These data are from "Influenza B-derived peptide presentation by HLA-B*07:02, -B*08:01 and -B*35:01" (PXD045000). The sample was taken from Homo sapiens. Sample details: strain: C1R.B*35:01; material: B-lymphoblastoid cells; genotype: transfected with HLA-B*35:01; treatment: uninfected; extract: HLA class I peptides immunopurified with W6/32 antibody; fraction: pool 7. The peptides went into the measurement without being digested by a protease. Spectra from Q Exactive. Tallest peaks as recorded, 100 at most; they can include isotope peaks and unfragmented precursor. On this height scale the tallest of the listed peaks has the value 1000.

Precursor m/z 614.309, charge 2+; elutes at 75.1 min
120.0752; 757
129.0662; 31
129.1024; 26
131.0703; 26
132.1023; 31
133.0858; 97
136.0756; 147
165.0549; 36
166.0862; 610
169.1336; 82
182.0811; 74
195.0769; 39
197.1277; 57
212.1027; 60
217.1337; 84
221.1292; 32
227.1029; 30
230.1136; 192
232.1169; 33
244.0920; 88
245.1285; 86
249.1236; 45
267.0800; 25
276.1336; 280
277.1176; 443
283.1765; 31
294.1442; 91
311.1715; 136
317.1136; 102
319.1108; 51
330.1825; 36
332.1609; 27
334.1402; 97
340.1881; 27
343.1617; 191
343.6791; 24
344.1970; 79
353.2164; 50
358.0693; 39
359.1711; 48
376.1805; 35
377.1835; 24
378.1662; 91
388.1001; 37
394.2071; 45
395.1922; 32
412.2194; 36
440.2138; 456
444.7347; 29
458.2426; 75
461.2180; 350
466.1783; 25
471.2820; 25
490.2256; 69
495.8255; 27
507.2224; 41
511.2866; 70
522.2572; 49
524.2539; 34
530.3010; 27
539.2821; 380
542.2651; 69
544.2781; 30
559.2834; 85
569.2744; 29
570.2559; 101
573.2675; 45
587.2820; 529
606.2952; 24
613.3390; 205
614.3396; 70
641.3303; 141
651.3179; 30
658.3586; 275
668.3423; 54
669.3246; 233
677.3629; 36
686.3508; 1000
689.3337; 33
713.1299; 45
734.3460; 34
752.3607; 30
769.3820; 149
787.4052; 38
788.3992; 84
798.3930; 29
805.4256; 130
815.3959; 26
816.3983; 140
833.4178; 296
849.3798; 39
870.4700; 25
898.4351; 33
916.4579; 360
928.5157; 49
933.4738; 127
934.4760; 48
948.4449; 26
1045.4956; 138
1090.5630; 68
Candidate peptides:
1) FPVNEVFTQF: 99%
Formula: C60H82N12O16; Cleavages seen: 8 of 9; Source protein: Serine-protein kinase ATM (ATM, Q13315); Residues: 1068-1077; Protein's organism: Homo sapiens; Order taken from the database: F1-P2
Labelled peaks: 166.0862 is y1; 169.1336 is int PV-CO; 197.1277 is int PV; 212.1027 is int TQ-H2O; 217.1337 is a2; 221.1292 is int FT-CO; 230.1136 is int TQ; 244.0920 is int NE; 245.1285 is b2; 249.1236 is int FT; 276.1336 is y2-H2O; 277.1176 is y2-NH3; 294.1442 is y2; 311.1715 is int PVN; 343.1617 is int VNE; 344.1970 is b3; 377.1835 is y3-H2O; 378.1662 is y3-NH3; 395.1922 is y3; 440.2138 is int PVNE; 458.2426 is b4; 524.2539 is y4-H2O; 539.2821 is int PVNEV; 542.2651 is y4; 559.2834 is a5; 569.2744 is b5-H2O; 570.2559 is b5-NH3; 587.2820 is b5; 641.3303 is y5; 658.3586 is a6; 668.3423 is b6-H2O; 669.3246 is b6-NH3; 686.3508 is b6; 752.3607 is y6-H2O; 805.4256 is a7; 816.3983 is b7-NH3; 833.4178 is b7; 916.4579 is b8-H2O; 1045.4956 is b9-NH3